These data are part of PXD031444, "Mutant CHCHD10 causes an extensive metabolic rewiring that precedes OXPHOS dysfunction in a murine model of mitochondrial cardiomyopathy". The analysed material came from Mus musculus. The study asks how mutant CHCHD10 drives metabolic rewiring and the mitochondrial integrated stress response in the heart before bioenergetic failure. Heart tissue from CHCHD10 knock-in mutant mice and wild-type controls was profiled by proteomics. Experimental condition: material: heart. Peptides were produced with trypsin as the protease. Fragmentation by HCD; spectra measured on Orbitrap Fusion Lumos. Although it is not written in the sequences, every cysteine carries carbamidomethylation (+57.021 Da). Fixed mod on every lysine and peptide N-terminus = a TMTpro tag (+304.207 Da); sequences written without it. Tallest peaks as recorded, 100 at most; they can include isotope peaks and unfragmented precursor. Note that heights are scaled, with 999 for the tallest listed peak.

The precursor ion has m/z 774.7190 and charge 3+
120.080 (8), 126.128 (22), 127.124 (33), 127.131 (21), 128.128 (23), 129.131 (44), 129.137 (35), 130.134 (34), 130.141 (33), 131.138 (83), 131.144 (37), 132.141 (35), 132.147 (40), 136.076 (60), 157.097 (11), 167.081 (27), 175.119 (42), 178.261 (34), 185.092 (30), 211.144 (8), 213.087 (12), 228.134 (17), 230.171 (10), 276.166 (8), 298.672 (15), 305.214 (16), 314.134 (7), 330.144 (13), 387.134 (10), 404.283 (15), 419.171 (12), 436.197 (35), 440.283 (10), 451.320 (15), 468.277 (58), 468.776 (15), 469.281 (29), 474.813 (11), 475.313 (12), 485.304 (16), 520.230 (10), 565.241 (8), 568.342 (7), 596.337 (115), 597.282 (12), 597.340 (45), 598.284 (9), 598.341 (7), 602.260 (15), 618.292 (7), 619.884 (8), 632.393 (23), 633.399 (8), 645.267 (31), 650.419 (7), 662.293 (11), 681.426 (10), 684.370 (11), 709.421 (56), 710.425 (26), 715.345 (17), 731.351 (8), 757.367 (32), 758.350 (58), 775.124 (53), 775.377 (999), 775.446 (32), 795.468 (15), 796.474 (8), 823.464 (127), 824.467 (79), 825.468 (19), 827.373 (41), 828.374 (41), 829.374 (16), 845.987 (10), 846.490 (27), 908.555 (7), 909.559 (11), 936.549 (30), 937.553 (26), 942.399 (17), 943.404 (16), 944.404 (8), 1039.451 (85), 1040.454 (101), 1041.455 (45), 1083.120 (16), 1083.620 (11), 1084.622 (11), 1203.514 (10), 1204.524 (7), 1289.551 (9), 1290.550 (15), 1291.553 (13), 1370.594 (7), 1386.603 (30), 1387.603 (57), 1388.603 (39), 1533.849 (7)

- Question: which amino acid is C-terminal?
  R, that is, arginine.

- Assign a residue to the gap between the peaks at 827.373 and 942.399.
  The two peaks differ by 115.026; this matches aspartate (D), residue mass 115.027.

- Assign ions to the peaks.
  175.119 y1+ +R
597.282 y4+ +CVY
827.373 y6+ +TE
942.399 y7+ +D
1039.451 y8+ +P
520.230 y8++
1289.551 y10+ +SY
1386.603 y11+ +P
468.277 b1+ +Y
596.337 b2+ +Q
709.421 b3+ +L
823.464 b4+ +N
936.549 b5+ +L
440.283 a1+
568.342 a2+
681.426 a3+
795.468 a4+
908.555 a5+
157.097 internal PS-CO
167.081 internal PS-H2O
185.092 internal PS
211.144 internal LP
213.087 internal PD
228.134 internal LN
314.134 internal PDT
469.281 internal QLNL
136.076 immonium Y
305.214 intact tag
126.128 reporter ion
127.124 reporter ion
127.131 reporter ion
128.128 reporter ion
129.131 reporter ion
129.137 reporter ion
130.134 reporter ion
130.141 reporter ion
131.138 reporter ion
131.144 reporter ion
132.141 reporter ion
132.147 reporter ion
597.340 b2+ M+1
598.284 y4+ M+1
598.341 b2+ M+2
710.425 b3+ M+1
796.474 a4+ M+1
824.467 b4+ M+1
825.468 b4+ M+2
828.374 y6+ M+1
829.374 y6+ M+2
937.553 b5+ M+1
943.404 y7+ M+1
944.404 y7+ M+2
1040.454 y8+ M+1
1041.455 y8+ M+2

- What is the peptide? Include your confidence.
  YQLNLPSYPDTECVYR [firm, 99%]

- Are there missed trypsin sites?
  The peptide contains none.